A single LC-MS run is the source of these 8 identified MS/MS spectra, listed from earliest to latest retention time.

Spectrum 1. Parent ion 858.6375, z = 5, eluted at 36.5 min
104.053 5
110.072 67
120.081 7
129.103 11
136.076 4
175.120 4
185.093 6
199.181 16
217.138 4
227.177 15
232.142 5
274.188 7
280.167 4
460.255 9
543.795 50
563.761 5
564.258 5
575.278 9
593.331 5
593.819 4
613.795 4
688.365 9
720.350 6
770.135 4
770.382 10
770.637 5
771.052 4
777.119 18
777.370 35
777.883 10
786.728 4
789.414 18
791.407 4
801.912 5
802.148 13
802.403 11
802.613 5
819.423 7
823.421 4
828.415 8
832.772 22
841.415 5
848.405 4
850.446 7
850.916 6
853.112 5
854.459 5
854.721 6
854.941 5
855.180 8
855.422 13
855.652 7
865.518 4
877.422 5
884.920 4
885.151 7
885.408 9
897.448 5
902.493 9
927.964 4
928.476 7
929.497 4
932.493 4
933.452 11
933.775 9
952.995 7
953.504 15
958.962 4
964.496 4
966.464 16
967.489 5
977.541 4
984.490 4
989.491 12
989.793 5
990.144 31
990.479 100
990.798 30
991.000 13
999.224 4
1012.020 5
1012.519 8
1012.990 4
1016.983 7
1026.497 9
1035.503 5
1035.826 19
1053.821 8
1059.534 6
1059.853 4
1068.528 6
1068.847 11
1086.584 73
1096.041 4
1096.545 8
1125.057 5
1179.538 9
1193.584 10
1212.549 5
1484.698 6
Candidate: LIAPARDKPWGYGGYFADPDGHPWEVAHVPSLTLDVEGR
Match confidence: strong, 90%
Lower-ranked matches: n/a
Protein match: Glyoxalase family protein (DVU_0278, Q72FD6)
Peaks accounted for: y10 (1086.584), immonium H (110.072), y10^2 (543.795), y7 (789.414), a2 (199.181), b2 (227.177), y17^2 isotope (953.504), y5 (575.278), y6 (688.365), y8 (902.493), y4 (460.255), b20^2 isotope (1096.545), y18-18^2 (1012.519), immonium F (120.081), y17^2 (952.995), b29^3 (1068.528), int. PWEVAH (720.350), b28^3 (1035.503), y2 (232.142), y11^2 (593.331), immonium Y (136.076), b20^2 (1096.041), y21^3 (771.052), y1 (175.120), b17^2 (932.493)

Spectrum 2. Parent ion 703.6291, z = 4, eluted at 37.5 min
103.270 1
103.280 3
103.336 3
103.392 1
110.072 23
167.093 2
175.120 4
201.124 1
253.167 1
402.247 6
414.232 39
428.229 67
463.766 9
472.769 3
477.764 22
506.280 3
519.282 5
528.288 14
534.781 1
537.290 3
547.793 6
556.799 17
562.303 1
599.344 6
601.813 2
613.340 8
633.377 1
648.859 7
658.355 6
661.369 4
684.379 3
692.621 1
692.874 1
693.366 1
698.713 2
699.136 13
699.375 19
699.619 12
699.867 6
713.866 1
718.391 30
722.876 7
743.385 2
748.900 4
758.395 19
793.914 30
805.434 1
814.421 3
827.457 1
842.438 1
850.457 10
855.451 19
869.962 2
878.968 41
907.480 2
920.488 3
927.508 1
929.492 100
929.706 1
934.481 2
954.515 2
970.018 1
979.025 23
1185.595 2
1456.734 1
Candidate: LREYVGHVTGLAAEIEELASRDNLR
Match confidence: very strong, 99%
Lower-ranked matches: n/a
Protein match: Phosphoenolpyruvate synthase (DVU_1833, Q72B07)
Peaks accounted for: y17^2 (929.492), b7^2 (428.229), y16^2 (878.968), y14^2 (793.914), b6 (718.391), y18^2 (979.025), immonium H (110.072), b8^2 (477.764), y13^2 (758.395), parent-17^4 (699.375), b7 (855.451), b10^2 (556.799), b9^2 (528.288), parent-17^4 isotope (699.619), y15^2 (850.457), y8-18^2 (463.766), b11^2 (613.340), y12^2 (722.876), b12^2 (648.859), y11^2 (658.355), parent-17^4 2nd isotope (699.867), y3 (402.247), b10-18^2 (547.793), b9-18^2 (519.282), y1 (175.120), b5 (661.369), b14^2 (748.900), y9^2 (537.290), y17-18^2 (920.488), b13^2 (684.379), y8^2 (472.769), y7-17 (814.421), y10^2 (601.813), y10-17 (1185.595), b8 (954.515), y6-17 (743.385), b16^2 (869.962), b17^2 (934.481), y18-18^2 (970.018), a7 (827.457), y12-18^2 (713.866), y8-17 (927.508), int. VT (201.124), b4 (562.303), b2-17 (253.167), a5 (633.377)

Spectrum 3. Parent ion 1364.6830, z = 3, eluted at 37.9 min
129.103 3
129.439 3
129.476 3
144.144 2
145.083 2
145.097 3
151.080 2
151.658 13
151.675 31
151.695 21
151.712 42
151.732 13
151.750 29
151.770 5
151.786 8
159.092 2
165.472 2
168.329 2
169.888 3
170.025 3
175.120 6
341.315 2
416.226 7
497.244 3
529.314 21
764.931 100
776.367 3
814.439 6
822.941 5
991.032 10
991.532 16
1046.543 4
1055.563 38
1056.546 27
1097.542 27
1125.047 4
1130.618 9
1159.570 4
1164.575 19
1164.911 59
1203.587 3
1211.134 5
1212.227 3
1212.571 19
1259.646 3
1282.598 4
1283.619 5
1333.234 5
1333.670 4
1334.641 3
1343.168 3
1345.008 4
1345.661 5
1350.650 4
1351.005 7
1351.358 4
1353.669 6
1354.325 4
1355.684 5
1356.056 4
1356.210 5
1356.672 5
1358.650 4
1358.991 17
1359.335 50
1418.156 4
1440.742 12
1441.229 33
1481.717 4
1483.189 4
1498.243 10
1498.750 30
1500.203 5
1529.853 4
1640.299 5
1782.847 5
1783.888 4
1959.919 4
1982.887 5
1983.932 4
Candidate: AVAMLDGRPADDAAWMPVDEHSLDIREPYLVELPSGR
Match confidence: strong, 90%
Lower-ranked matches: n/a
Protein match: Glycoside hydrolase family 57 N-terminal domain-containing protein (DVU_2472, Q728Y0)
Peaks accounted for: y13^2 (764.931), parent-17^3 isotope (1359.335), y18^2 (1055.563), y26^2 isotope (1498.750), b11 (1097.542), y5 (529.314), b12 (1212.571), parent-17^3 (1358.991), y17^2 isotope (991.532), y25^2 (1440.742), y26^2 (1498.243), y17^2 (991.032), y10 (1130.618), y4 (416.226), y1 (175.120), b8 (814.439), y21^2 (1211.134), b19 (1982.887), b13 (1283.619), parent-18^3 (1358.650), b27^2 (1481.717), b24^2 (1282.598), y18-18^2 (1046.543), y11 (1259.646), immonium W (159.092)

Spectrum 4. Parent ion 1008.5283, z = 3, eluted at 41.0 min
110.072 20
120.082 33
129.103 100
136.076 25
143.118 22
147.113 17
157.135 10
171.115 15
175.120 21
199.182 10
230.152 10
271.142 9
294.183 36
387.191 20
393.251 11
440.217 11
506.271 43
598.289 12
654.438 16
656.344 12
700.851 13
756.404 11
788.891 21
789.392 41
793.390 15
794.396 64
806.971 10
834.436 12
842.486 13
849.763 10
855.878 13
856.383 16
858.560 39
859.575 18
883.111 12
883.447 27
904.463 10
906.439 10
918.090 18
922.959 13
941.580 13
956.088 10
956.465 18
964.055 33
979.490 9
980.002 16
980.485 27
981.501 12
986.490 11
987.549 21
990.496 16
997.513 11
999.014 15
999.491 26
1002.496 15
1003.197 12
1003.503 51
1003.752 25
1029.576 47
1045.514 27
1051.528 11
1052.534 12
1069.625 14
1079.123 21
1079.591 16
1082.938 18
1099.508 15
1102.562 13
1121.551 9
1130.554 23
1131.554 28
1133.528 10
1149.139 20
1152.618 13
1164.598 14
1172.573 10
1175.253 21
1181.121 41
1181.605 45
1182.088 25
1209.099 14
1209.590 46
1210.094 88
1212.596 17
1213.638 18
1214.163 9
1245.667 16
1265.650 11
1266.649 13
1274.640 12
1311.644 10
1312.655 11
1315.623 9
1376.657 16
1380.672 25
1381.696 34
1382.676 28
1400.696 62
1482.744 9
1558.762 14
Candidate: GLTDFEGM[Oxidation]VMGSVAHGVLHQSTVPVLVAR
Match confidence: very strong, 98%
Lower-ranked matches: n/a
Protein match: Universal stress protein family (DVU_0423, Q72EZ5)
Peaks accounted for: y20^2 (1029.576), y23^2 (1181.121), immonium F (120.082), y19^2 (964.055), b27-18^2 (1380.672), a2 (143.118), y21^2 (1079.123), y1 (175.120), b4 (387.191), y23-64^2 (1149.139), immonium H (110.072), y6 (654.438), y24^2 (1245.667), b2 (171.115), y10 (1069.625), y22^2 (1152.618), y9 (941.580), y16^2 (842.486), b25-18^2 (1274.640), y15^2 (806.971)
Looks chimeric with: DAVTAGTPGLNFTDFGSFAK/2 at m/z 1008.50, with y1 (147.113), y6 (656.344), y10 (1133.528), y13 (1400.696), y15 (1558.762)

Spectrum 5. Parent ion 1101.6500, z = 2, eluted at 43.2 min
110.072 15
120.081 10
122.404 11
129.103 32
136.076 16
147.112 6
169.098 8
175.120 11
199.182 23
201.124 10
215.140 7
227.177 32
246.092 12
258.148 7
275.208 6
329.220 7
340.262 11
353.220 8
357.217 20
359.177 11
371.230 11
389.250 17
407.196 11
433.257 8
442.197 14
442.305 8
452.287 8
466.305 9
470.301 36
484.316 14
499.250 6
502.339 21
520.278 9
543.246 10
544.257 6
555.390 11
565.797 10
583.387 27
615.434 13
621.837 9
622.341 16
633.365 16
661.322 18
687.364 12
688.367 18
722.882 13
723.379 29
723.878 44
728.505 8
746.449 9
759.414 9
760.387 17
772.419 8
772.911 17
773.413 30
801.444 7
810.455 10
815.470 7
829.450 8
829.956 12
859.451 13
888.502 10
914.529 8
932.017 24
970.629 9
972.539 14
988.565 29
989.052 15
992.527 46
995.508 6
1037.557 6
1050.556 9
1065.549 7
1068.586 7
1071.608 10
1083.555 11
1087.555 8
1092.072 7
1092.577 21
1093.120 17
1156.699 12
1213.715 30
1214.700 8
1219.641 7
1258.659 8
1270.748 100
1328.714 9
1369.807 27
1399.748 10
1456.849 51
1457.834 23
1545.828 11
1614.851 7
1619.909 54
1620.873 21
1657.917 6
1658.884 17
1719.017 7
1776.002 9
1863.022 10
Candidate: LIISGVYSVGGGELELLLNKK
Match confidence: very strong, 99%
Lower-ranked matches: n/a
Protein match: A-type ATP synthase subunit E (atpE, Q6LYF0)
Peaks accounted for: y12 (1270.748), y15 (1619.909), y14 (1456.849), y1-18 (129.103), b2 (227.177), y11 (1213.715), y19^2 (988.565), y13 (1369.807), b6 (583.387), y18^2 (932.017), a2 (199.182), y4 (502.339), int. ISGV (357.217), y3 (389.250), parent-17^2 (1093.120), immonium Y (136.076), b5 (484.316), y10 (1156.699), int. IISG (371.230), int. SGVY (407.196), a6 (555.390), b3 (340.262), y15^2 (810.455), y18 (1863.022), y17^2 (888.502), y17 (1776.002), b5-18 (466.305), b7 (746.449), y8 (970.629), b9-18 (914.529), y6 (728.505), int. ISG (258.148), y15-18^2 (801.444), b8-18 (815.470), y2 (275.208), y1 (147.112)

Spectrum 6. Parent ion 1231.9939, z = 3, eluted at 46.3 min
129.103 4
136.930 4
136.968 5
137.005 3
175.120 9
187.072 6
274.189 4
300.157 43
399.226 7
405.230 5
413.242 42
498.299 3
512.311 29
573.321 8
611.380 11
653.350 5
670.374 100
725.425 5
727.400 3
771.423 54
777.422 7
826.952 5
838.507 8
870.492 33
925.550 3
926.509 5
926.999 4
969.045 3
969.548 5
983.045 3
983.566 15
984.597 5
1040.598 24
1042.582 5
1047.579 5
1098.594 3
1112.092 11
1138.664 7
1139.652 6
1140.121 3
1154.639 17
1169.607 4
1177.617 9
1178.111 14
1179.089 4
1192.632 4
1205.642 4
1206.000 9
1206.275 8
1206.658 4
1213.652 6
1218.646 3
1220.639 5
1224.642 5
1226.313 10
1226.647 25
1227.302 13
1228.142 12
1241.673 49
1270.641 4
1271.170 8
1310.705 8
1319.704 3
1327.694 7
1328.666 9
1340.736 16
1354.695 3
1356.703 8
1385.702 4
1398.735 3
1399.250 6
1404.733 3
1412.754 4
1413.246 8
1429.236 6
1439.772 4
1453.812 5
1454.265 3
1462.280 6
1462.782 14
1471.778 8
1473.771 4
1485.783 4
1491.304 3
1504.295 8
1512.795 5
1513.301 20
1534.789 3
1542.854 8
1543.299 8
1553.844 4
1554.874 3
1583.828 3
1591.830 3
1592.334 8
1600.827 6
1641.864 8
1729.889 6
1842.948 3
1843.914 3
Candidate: DAIIVVNLSGRGDKDVAQIEEMVSNGLVTPPAMVR
Match confidence: very strong, 99%
Lower-ranked matches: n/a
Protein match: Tryptophan synthase beta chain (trpB-1, Q72FX8)
Peaks accounted for: y6 (670.374), y7 (771.423), y12 (1241.673), b3 (300.157), b4 (413.242), y8 (870.492), b5 (512.311), parent-17^3 isotope (1226.647), y10 (1040.598), y11 (1154.639), y13 (1340.736), y9 (983.566), b28^2 isotope (1462.782), b22^2 isotope (1178.111), b6 (611.380), b21^2 (1112.092), parent-17^3 (1226.313), y1 (175.120), b22^2 (1177.617), b27^2 isotope (1413.246), y30^2 isotope (1592.334), y14 (1471.778), b29-17^2 (1504.295), y5 (573.321), b13 (1310.705), b8 (838.507), y25^2 (1356.703), b11 (1138.664), b25^2 (1327.694), b15^2 (777.422), y16 (1729.889), b28^2 (1462.280), y15 (1600.827), b2 (187.072), b20^2 (1047.579), b29^2 (1512.795), b7 (725.425), b16^2 (826.952), y12-17 (1224.642), b18^2 (926.509), y6-17 (653.350), y3 (405.230), b27^2 (1412.754), y2 (274.189), y22^2 (1192.632), b15 (1553.844), y14-18^2 (727.400), b19^2 (983.045), b9 (925.550), y17 (1842.948), b23-17^2 (1218.646), y30^2 (1591.830)

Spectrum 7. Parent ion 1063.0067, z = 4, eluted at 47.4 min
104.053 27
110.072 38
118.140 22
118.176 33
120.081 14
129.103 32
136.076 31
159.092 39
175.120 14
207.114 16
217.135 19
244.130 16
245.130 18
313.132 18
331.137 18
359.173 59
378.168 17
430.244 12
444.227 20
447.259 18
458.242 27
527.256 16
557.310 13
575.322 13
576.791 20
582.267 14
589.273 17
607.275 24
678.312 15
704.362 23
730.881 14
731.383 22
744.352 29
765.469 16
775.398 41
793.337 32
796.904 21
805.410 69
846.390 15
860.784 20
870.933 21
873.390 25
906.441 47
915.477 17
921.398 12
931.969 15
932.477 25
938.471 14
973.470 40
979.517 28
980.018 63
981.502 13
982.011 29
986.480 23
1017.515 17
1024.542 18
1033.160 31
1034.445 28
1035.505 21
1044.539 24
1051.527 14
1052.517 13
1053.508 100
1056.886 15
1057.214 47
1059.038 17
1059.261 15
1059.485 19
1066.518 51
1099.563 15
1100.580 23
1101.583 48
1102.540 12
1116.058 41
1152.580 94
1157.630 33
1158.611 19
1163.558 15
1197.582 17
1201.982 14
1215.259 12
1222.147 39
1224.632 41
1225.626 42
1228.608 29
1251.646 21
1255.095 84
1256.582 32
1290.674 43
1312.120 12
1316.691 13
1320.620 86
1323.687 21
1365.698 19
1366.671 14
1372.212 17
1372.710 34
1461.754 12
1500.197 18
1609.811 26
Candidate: SFDKEADGALEVVNGRADAWVYDMPFNVVFMAEQGKDK
Match confidence: very strong, 99%
Lower-ranked matches: n/a
Protein match: Amino acid ABC transporter, periplasmic amino acid-binding protein (DVU_0966, Q72DG3)
Peaks accounted for: y9 (1053.508), y10 (1152.580), b24^2 (1320.620), b23^2 (1255.095), y14^2 (805.410), int. PFN (359.173), b20^2 (1066.518), y8 (906.441), b21^2 (1116.058), y7 (775.398), b19^2 (973.470), immonium W (159.092), y1-18 (129.103), b7 (793.337), immonium Y (136.076), b28^3 (1033.160), immonium M (104.053), int. PFNV (458.242), y14 (1609.811), b5 (607.275), y6 (704.362), y9-18 (1035.505), y11 (1251.646), y14-17^2 (796.904), y15^2 (870.933), y10^2 (576.791), y12 (1365.698), int. PF-28 (217.135), y4 (447.259), int. PF (245.130), b5-18 (589.273), int. VYD (378.168), b22^2 (1197.582), y9^2 (527.256), a2 (207.114), y2-18 (244.130), b6 (678.312), immonium F (120.081), b11^2 (582.267), y5 (575.322), y5-18 (557.310), b9 (921.398)

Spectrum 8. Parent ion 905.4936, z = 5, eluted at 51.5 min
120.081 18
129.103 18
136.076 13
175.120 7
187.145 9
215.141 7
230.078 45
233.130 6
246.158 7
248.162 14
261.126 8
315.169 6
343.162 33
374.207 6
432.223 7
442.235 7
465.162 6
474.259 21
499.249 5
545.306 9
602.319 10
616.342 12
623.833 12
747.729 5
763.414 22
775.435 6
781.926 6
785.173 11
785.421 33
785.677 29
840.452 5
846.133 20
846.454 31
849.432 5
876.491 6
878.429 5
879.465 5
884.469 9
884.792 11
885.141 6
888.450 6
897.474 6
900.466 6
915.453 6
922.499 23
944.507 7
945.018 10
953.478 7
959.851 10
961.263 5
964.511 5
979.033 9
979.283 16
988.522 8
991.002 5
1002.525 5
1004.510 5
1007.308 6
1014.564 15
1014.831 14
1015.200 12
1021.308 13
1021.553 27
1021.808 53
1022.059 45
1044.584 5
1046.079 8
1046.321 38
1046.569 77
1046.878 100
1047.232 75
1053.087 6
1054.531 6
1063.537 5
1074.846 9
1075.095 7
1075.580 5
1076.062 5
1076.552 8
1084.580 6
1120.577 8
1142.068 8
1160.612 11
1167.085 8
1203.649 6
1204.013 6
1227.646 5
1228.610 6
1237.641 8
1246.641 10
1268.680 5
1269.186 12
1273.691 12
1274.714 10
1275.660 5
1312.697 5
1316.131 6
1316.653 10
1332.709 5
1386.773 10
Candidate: DNIVGIAYAKDLLPYLLDPAKHQSPIDTLMRPPFFVPETK
Match confidence: strong, 90%
Lower-ranked matches: n/a
Protein match: CBS domain containing protein (Dvul_1330, A0A0H3A9Z9)
Peaks accounted for: y27^3 (1046.569), b2 (230.078), b3 (343.162), b8 (846.454), b28^3 (1021.553), y4 (474.259), y22^3 (846.133), immonium F (120.081), y1-18 (129.103), y2 (248.162), immonium Y (136.076), b12 (1273.691), y22^2 isotope (1269.186), b11 (1160.612), int. PYLLD (602.319), y25^3 (959.851), b13 (1386.773), y17-18^2 (979.033), y23^3 (884.469), y19^2 (1120.577), y16^2 (944.507), b4 (442.235), y13^2 (781.926), b9-17 (900.466), int. LPY (374.207), a3 (315.169), b24^3 (879.465), y22^2 (1268.680), b5 (499.249), y8 (964.511)

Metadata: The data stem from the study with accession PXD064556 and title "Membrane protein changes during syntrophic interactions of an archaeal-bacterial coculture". The study covers Nitratidesulfovibrio vulgaris str. Hildenborough and Methanococcus maripaludis S2. Conditions of this sample: material: whole cells; medium: CCMA medium, anaerobic, 37 °C; time: stationary phase. Protein cleavage by trypsin. Data were collected with HCD fragmentation on Orbitrap Exploris 480.